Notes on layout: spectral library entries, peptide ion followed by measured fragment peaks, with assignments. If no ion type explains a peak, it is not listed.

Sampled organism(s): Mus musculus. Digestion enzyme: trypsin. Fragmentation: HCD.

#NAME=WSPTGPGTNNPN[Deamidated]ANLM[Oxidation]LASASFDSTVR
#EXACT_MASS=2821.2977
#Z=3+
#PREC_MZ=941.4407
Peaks
159.092	83 Imm-W
175.119	100 y1
199.108	73 int(PT)
212.103	53 int(NP)
233.132	74 int(LM[Oxidation]-CO)
261.127	142 int(LM[Oxidation])
274.117	81 b2
332.163	53 int(M[Oxidation]LA)
375.169	57 int(NLM[Oxidation])
398.167	62 int(NPN[Deamidated]A)
462.267	275 y4
472.218	96 b4
484.218	45 int(PGTNN)
529.240	77 b5
577.294	122 y5
724.359	158 y6
766.347	40 b8-H2O
784.363	52 b8
811.393	473 y7
880.394	43 b9-H2O
881.376	76 b9-NH3
882.430	338 y8
898.406	67 b9
969.463	1000 y9
1012.446	170 b10
1040.500	767 y10
1153.582	454 y11
1236.622	167 y12-CH4SO
1295.562	68 b13
1300.623	166 y12
1392.591	46 b14-NH3
1409.610	105 b14
$$$$
ID confidence: 90%